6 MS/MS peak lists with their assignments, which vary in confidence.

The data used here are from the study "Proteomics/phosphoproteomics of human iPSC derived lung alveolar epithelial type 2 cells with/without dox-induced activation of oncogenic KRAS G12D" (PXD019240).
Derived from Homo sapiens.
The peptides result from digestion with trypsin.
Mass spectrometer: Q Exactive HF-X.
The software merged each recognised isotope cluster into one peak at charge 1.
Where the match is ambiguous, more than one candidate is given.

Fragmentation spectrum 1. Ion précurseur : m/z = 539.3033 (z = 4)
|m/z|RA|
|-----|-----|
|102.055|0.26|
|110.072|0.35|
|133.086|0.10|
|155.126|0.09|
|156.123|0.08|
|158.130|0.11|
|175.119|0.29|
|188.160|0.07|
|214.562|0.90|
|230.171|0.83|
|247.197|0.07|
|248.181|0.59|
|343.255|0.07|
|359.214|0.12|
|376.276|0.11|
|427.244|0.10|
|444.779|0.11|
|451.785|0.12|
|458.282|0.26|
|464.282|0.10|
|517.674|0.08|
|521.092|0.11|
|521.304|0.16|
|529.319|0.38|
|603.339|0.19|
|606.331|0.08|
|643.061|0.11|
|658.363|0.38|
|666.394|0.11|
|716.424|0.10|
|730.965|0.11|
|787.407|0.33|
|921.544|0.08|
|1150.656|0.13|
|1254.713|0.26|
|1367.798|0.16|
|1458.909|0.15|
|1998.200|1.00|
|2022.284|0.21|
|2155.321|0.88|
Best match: not identified
Observed mass: 2153.184 Da

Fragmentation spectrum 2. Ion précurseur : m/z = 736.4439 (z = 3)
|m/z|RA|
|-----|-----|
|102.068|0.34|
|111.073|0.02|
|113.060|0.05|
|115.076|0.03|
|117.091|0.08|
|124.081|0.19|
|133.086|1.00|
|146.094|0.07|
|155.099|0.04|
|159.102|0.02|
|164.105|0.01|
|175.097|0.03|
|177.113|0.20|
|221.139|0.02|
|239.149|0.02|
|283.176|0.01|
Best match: no peptide assigned
Observed mass: 2206.310 Da

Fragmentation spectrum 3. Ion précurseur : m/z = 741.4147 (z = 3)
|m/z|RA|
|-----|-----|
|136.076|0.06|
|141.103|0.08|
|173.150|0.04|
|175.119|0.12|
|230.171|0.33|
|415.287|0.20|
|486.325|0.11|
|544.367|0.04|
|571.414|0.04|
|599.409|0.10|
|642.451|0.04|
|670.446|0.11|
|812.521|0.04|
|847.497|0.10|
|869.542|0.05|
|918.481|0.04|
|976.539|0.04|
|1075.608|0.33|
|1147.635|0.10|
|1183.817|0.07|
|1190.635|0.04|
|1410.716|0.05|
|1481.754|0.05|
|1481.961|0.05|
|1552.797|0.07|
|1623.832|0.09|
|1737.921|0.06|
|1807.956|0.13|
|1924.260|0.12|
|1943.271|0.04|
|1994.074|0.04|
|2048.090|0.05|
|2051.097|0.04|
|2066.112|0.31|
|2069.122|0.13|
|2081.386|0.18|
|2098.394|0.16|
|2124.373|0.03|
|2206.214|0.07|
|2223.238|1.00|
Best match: unknown
Observed mass: 2221.222 Da

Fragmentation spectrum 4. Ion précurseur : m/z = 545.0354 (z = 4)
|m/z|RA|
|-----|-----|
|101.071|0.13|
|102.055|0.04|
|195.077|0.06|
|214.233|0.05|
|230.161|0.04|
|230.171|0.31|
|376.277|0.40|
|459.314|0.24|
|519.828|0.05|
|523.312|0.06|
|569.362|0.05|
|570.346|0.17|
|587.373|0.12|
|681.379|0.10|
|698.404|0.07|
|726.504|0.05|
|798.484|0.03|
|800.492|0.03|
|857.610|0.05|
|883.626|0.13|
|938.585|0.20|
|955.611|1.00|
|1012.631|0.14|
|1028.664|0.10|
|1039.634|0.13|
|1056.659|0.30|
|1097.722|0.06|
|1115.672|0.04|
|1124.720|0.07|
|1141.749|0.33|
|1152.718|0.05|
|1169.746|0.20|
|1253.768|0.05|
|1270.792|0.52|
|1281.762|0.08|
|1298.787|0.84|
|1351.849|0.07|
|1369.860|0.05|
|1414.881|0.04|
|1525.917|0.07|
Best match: [+42.0106]-SIM[+15.9949]SYNGGAVMAM[+15.9949]K[+229.1629]GK[+229.1629] 20% / [+42.0106]-SIM[+15.9949]SYNGGAVM[+15.9949]AMK[+229.1629]GK[+229.1629] 5%
These differ only in where the modification sits.
Observed mass: 2176.112 Da
Fragment assignments under the best match: 102.055 = a1, 230.171 = tag ion, 376.277 = y1, 570.346 = y6++

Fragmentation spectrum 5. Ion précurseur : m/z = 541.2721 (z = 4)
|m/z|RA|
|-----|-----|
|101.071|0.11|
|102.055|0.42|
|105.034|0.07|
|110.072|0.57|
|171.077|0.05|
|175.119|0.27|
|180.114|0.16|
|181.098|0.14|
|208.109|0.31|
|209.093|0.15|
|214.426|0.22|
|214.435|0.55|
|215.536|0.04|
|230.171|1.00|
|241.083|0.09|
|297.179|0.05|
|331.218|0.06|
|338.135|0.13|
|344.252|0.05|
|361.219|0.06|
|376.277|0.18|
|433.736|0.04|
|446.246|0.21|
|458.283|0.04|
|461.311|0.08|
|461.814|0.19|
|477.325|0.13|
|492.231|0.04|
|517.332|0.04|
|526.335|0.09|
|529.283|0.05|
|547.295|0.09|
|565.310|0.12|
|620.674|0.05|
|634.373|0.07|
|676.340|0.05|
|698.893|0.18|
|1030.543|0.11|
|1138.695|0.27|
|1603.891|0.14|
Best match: [+229.1629]-TDTENNEVSK[+229.1629]NHC[+57.0215]R 98%
Mods: a TMT 6/10/11-plex tag on the N-terminus, a TMT 6/10/11-plex tag on K10 and carbamidomethylation on C13 | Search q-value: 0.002 | Observed mass: 2161.059 Da
Fragment assignments: 102.055 = Imm-E, 110.072 = Imm-H, 175.119 = y1, 230.171 = tag ion, 331.218 = b1, 446.246 = b2, 529.283 = b3-H2O, 547.295 = b3, 565.310 = y7++, 676.340 = b4, 1030.543 = y6

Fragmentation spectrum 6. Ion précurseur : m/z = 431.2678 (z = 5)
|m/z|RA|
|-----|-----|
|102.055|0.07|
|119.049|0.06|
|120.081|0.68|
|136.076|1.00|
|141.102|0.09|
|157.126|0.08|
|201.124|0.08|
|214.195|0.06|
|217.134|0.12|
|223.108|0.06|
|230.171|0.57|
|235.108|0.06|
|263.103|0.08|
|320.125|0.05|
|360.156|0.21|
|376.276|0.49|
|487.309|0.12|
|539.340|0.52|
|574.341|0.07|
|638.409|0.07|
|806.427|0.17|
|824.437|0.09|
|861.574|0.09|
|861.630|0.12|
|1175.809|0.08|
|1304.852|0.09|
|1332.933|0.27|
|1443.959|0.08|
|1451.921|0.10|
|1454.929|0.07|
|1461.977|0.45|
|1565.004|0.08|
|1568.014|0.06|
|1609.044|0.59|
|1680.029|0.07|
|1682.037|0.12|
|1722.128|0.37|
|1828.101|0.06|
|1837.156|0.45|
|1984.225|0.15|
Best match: unidentified
Observed mass: 2151.303 Da